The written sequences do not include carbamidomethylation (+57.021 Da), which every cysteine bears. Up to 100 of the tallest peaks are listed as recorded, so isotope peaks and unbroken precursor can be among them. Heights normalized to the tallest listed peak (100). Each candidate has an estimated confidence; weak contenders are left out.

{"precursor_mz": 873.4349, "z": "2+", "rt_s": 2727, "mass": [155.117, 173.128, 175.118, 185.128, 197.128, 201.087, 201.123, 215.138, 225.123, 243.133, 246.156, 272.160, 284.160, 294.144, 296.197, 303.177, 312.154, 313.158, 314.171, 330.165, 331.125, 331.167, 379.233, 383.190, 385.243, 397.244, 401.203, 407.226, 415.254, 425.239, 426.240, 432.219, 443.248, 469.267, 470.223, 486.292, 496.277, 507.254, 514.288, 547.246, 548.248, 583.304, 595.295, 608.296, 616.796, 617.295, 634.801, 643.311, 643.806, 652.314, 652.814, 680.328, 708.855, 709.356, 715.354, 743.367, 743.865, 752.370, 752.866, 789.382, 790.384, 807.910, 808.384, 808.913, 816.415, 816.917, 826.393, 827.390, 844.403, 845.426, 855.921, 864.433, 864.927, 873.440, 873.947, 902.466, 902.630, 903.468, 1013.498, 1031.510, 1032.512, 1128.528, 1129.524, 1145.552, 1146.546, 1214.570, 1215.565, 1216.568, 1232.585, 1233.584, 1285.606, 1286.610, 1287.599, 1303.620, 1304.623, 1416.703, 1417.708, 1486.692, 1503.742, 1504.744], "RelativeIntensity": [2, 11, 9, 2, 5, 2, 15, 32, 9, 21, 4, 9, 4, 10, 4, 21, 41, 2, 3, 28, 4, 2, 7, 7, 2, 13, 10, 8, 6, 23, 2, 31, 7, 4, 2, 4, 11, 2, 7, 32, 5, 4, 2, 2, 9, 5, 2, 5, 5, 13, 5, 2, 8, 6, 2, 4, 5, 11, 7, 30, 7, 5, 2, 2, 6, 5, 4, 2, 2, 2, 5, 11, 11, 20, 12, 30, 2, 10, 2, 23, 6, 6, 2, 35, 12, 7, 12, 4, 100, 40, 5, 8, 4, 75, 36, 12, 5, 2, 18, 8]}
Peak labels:
175.118	y1 +R
246.156	y2 +A
303.177	y3 +G
432.219	y4 +E
547.246	y5 +D
789.382	y6 +K(+114.04)
902.466	y7 +L
1031.510	y8 +E
1145.552	y9 +N
1232.585	y10 +S
616.796	y10^2
1303.620	y11 +A
652.314	y11^2
1416.703	y12 +L
708.855	y12^2
1503.742	y13 +S
752.370	y13^2
243.133	b2 +EL
330.165	b3 +S
443.248	b4 +L
514.288	b5 +A
715.354	b7 +SN
844.403	b8 +E
1013.498	y8-H2O
507.254	y8-H2O^2
1128.528	y9-NH3
1214.570	y10-H2O
1215.565	y10-NH3
1285.606	y11-H2O
643.311	y11-H2O^2
643.806	y11-NH3^2
743.367	y13-H2O^2
743.865	y13-NH3^2
225.123	b2-H2O
312.154	b3-H2O
425.239	b4-H2O
496.277	b5-H2O
583.304	b6-H2O
826.393	b8-H2O
215.138	a2
415.254	a4
486.292	a5
864.433	precursor-H2O^2
873.440	precursor^2
173.128	internal LS-CO
185.128	internal LA
201.123	internal LS
272.160	internal SLA
331.125	internal SNE
385.243	internal LSLA
313.158	b3-H2O 13C
331.167	b3 13C
426.240	b4-H2O 13C
548.248	y5 13C
617.295	y10^2 13C
652.814	y11^2 13C
709.356	y12^2 13C
752.866	y13^2 13C
790.384	y6 13C
827.390	b8-H2O 13C
864.927	precursor-H2O^2 13C
873.947	precursor^2 13C
903.468	y7 13C
1032.512	y8 13C
1129.524	y9-NH3 13C
1146.546	y9 13C
1216.568	y10-NH3 13C
1233.584	y10 13C
1286.610	y11-H2O 13C
1304.623	y11 13C
1417.708	y12 13C
1504.744	y13 13C
Peptide: ELSLASNELK(+114.04)DEGAR
Posterior probability: 0.99
Modified residues: a diglycine remnant of ubiquitin on K10 | Calculated mass: 1744.8592 Da | Bond coverage: 13 of 14 | Protein match: Ribonuclease inhibitor (Rnh1, Q91VI7) | Organism: Mus musculus | Neutral mass: 1744.855 Da

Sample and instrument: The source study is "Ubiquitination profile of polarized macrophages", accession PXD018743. The sample was obtained from Mus musculus. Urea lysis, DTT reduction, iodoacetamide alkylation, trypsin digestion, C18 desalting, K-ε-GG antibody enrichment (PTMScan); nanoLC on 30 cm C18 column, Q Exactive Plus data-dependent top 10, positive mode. Sample details: material: macrophages; treatment: interleukin-4; extract: K-ε-GG ubiquitin remnant peptide enrichment. The proteins underwent trypsin digestion. Fragment ions were generated by HCD.